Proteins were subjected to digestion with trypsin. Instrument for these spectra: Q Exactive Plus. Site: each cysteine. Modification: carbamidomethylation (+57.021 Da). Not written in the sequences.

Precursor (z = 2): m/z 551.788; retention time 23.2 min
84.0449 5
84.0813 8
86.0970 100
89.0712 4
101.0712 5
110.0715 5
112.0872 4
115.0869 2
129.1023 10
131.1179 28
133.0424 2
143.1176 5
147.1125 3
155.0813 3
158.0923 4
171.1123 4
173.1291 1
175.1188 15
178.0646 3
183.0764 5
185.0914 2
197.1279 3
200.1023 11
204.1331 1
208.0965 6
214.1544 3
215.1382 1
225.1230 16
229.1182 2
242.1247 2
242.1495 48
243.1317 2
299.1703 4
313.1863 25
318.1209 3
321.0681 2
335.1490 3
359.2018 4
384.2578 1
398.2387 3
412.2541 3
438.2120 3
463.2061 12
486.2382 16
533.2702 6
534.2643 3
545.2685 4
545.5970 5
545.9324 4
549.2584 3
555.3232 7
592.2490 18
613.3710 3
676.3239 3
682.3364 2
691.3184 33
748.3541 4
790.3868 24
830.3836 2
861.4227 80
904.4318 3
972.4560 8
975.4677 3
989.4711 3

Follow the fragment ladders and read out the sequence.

The precursor at m/z 551.788, charge 2+, has a neutral mass of 1101.561 Da.

y-ion series, C-terminus onward, starting at 19.018 (water plus a proton):
y1 175.1188: +156.1010 = R
y2 335.1490: +160.0302 = C(+57.02)
y3 463.2061: +128.0571 = Q
y4 592.2490: +129.0429 = E
y5 691.3184: +99.0694 = V
y6 790.3868: +99.0684 = V
y7 861.4227: +71.0359 = A
Step from the final y ion to the whole peptide (MH+): 241.15 = a mass that would fit L/I + Q

b-ion series, N-terminus onward, starting at 1.007 (a proton):
b2 242.1495: +241.1422 = a mass that would fit L/I + Q
b3 313.1863: +71.0368 = A
b4 412.2541: +99.0678 = V

From these steps alone: [241.1422]AVVEQCR.

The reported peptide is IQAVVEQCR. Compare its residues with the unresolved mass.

241.1422 = IQ (calculated 241.143)
Calculated mass 1101.560 Da; observed 1101.561 Da.

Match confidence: firm, 99%
Peak assignments: 175.1188 y1, 335.1490 y2, 463.2061 y3, 592.2490 y4, 691.3184 y5, 790.3868 y6, 861.4227 y7, 242.1495 b2, 313.1863 b3, 412.2541 b4, 158.0923 y1-NH3, 318.1209 y2-NH3, 972.4560 y8-NH3, 486.2382 y8-H2O 2+, 225.1230 b2-NH3, 214.1544 a2, 384.2578 a4, 143.1176 internal AV-CO, 171.1123 internal AV, 200.1023 internal QA, 229.1182 internal VE, 299.1703 internal QAV, 398.2387 internal QAVV, 84.0449 imm(E-H2O), 86.0970 imm(L/I), 101.0712 imm(Q), 112.0872 imm(R-NH3), 133.0424 imm(C(cam))